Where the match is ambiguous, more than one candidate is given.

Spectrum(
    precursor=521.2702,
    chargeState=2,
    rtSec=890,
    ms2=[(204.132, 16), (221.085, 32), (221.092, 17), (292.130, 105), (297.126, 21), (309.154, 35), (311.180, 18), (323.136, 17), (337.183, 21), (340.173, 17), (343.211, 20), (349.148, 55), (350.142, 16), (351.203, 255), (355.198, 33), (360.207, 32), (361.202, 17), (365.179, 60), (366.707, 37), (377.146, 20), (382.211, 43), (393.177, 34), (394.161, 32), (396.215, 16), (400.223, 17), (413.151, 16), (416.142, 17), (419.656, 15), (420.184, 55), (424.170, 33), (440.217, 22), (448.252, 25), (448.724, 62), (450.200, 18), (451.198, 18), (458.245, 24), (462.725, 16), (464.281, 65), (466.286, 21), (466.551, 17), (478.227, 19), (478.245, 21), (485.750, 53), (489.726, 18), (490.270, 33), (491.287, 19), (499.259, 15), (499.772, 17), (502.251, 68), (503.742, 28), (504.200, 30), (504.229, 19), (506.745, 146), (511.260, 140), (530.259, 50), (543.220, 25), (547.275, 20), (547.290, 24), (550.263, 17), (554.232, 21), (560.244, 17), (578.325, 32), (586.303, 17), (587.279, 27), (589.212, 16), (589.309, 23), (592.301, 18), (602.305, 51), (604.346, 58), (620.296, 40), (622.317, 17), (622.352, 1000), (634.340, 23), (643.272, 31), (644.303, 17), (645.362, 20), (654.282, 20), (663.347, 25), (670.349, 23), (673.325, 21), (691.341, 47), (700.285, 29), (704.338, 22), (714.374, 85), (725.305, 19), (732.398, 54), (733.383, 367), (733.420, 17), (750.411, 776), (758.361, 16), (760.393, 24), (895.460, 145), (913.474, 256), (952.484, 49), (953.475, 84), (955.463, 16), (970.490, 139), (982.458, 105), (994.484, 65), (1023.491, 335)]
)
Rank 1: AGYQTGLFGK 99%
Molecular formula: C48H72N12O14
Calculated monoisotopic mass: 1040.5291 Da
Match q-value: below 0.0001
Protein match: Sulfatase (Amuc_1074, B2UR15)
Protein positions: 121-130
Species: Akkermansia muciniphila
Measured neutral mass: 1040.526 Da
Residues the ladder does not order: T5-G6, G9-K10
Interpreted peaks: 204.132 = y2, 221.092 = GY internal, 292.130 = b3, 349.148 = GYQ internal, 351.203 = y3, 366.707 = y7-H2O(2+), 393.177 = YQT internal, 420.184 = b4, 448.724 = y8-NH3(2+), 464.281 = y4, 485.750 = y9(2+), 504.200 = b5-NH3, 560.244 = b6-H2O, 604.346 = y6-H2O, 622.352 = y6, 673.325 = b7-H2O, 691.341 = b7, 732.398 = y7-H2O, 733.383 = y7-NH3, 750.411 = y7, 895.460 = y8-H2O, 913.474 = y8, 952.484 = y9-H2O, 953.475 = y9-NH3, 970.490 = y9

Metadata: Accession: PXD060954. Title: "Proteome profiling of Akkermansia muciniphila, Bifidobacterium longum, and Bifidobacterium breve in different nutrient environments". The sample comes from Akkermansia muciniphila ATCC BAA-835. The sample: strain: ATCC BAA-835; treatment: monoculture; medium: BHI base medium; material: cell pellet; time: 24 h. Enzymatic digestion was performed using trypsin. Spectra from timsTOF Pro.